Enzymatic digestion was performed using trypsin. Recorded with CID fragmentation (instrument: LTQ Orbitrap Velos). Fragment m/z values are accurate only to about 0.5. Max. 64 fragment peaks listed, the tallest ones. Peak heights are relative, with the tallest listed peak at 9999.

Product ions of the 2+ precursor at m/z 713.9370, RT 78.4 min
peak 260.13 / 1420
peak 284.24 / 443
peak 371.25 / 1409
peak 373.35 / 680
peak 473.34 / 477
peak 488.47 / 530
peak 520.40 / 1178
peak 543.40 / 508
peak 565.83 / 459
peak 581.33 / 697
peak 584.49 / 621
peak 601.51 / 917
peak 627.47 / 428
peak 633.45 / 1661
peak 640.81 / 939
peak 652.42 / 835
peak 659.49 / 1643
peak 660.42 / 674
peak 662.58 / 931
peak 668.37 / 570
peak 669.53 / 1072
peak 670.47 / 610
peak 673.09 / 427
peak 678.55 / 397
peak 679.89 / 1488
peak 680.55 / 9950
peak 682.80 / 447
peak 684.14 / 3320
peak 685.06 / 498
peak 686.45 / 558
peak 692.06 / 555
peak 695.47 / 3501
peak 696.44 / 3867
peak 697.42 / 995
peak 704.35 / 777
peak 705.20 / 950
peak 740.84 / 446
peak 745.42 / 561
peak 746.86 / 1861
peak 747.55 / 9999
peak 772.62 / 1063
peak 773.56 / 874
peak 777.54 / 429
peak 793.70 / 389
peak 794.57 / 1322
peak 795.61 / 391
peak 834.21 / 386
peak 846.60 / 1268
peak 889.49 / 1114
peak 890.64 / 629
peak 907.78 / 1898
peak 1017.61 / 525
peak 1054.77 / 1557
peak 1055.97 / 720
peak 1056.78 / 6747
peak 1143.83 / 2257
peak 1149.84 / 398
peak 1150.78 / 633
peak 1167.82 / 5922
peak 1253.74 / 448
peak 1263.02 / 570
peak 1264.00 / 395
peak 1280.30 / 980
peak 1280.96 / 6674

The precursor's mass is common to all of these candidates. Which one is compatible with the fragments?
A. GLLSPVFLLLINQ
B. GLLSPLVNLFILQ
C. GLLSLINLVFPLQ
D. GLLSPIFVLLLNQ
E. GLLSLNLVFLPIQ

Best fit: B
In terms of matched b and y ions, the counts are 5 for A, 17 for B, 7 for C, 7 for D and 7 for E.

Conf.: 99%
Peak annotations:
260.13  y2
284.24  b3
371.25  b4
373.35  y3
520.40  y4
581.33  b6
633.45  y5
662.58  b7-H2O
680.55  b7
705.20  prec-H2O²⁺
747.55  y6
777.54  b8-NH3
794.57  b8
795.61  b8+i
846.60  y7
907.78  b9
1054.77  b10
1055.97  b10+i
1056.78  y9
1143.83  y10
1149.84  b11-H2O
1150.78  b11-NH3
1167.82  b11
1263.02  b12-H2O
1280.96  b12